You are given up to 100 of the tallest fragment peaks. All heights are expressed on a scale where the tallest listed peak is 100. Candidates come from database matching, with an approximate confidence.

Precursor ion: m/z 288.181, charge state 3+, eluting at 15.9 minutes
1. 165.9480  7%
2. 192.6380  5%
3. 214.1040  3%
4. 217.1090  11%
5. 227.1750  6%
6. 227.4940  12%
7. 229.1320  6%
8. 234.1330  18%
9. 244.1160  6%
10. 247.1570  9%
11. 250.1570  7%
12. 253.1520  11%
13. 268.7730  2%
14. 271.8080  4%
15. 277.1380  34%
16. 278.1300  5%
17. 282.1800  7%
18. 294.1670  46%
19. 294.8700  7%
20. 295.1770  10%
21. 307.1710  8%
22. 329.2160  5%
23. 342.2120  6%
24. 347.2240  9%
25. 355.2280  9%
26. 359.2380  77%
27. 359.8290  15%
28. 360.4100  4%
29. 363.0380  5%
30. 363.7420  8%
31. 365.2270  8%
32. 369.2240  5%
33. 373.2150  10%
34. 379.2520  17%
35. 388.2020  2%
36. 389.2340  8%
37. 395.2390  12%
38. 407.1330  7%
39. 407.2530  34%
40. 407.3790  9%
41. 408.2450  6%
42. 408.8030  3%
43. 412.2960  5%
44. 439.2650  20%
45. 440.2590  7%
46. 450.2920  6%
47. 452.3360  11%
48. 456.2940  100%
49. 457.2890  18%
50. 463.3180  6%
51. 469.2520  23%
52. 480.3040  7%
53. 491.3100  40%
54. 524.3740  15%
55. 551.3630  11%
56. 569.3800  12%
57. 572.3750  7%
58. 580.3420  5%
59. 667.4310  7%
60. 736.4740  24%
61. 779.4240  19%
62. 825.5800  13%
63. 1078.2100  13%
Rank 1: HRLPLAR 0.80
Observed mass: 861.521 Da
Fragment annotation: 359.2380 (y3) | 456.2940 (y4) | 569.3800 (y5) | 294.1670 (b2) | 407.2530 (b3) | 229.1320 (y2-NH3) | 342.2120 (y3-NH3) | 439.2650 (y4-NH3) | 277.1380 (b2-NH3) | 389.2340 (b3-H2O) | 379.2520 (a3) | 282.1800 (precursor-H2O³⁺)

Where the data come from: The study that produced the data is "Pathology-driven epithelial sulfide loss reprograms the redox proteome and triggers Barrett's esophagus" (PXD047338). This sample is of Homo sapiens origin. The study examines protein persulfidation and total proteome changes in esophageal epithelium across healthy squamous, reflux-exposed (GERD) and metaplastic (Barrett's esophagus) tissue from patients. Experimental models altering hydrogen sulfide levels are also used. Conditions of this sample: material: esophageal biopsy. Digestion protease: trypsin. MS instrument: timsTOF Pro 2.